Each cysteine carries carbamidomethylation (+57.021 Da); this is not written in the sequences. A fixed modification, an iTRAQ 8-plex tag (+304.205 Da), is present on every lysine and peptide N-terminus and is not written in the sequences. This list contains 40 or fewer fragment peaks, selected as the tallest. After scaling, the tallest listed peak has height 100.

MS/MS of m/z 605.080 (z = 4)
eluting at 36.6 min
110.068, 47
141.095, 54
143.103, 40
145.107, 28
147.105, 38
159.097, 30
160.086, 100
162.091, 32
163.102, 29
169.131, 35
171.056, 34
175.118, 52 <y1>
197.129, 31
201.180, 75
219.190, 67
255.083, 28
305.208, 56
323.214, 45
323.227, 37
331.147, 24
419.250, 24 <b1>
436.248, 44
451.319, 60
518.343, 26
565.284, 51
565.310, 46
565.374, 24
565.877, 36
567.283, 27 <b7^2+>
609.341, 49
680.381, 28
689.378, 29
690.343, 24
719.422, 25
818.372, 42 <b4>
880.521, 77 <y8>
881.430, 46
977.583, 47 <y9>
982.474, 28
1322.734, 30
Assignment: NHM[+15.9949]DITTPPLPPVAPEVLR (0.90)
Modifications: oxidation on M3; Cleavages seen: 6 of 18; Observed mass: 2416.291 Da; Order taken from the database: H2-D4, I5-T7, P8-L10, P12-L18

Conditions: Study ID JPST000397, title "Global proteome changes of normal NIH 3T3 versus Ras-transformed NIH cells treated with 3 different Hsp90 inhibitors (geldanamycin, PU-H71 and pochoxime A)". In terms of species, the sample is from Mus musculus. The digesting enzyme was trypsin. Mass spectrometer: TripleTOF 5600.